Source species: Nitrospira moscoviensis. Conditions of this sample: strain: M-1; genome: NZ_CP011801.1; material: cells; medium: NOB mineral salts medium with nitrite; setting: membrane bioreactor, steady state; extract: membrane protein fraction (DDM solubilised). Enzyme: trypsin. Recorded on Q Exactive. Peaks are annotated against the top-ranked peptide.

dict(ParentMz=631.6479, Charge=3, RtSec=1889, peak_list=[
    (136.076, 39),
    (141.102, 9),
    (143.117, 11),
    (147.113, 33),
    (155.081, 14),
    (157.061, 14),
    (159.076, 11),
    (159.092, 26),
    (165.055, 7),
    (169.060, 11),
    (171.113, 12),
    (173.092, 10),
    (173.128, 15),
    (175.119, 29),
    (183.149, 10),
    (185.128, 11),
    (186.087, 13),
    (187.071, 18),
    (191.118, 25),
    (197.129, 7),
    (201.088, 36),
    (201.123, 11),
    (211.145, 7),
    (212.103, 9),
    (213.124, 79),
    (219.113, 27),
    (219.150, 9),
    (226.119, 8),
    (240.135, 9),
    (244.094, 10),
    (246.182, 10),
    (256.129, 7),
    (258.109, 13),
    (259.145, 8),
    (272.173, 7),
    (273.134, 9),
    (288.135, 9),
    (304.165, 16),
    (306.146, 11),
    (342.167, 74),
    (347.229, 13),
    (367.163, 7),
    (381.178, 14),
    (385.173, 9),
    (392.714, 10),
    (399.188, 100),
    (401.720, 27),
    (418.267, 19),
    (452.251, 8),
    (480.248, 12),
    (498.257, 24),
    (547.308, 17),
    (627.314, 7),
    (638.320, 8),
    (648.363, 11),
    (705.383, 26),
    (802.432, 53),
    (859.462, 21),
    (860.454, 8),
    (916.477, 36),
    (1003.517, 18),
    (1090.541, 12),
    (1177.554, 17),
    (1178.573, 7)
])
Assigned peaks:
  147.113 y1
  246.182 y2
  347.229 y3
  418.267 y4
  547.308 y5
  648.363 y6
  705.383 y7
  802.432 y8
  401.720 y8(2+)
  859.462 y9
  916.477 y10
  1003.517 y11
  1090.541 y12
  213.124 b2
  342.167 b3
  399.188 b4
  498.257 b5
  201.123 y4-NH3(2+)
  392.714 y8-H2O(2+)
  381.178 b4-H2O
  480.248 b5-H2O
  627.314 b6-H2O
  185.128 a2
  155.081 internal GP
  159.076 internal AS
  169.060 internal EG-H2O
  173.092 internal AT
  187.071 internal EG
  191.118 internal FA-CO
  201.088 internal AE
  212.103 internal GGP
  219.113 internal FA
  256.129 internal PGT
  258.109 internal AEG
  288.135 internal FAS-H2O
  304.165 internal GVF
  306.146 internal FAS
  385.173 internal PGTE
Proposed peptide: (+27.99)-LAEGVFASSSGGPGTEATVK
P(correct): 0.85
Other candidates: anything else [0.15]
Modifications: formylation on the N-terminus; Molecular formula: C81H129N21O31; Precursor error: +2.9 ppm; Backbone bonds with an ion: 16 of 19; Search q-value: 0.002; Neutral mass: 1891.922 Da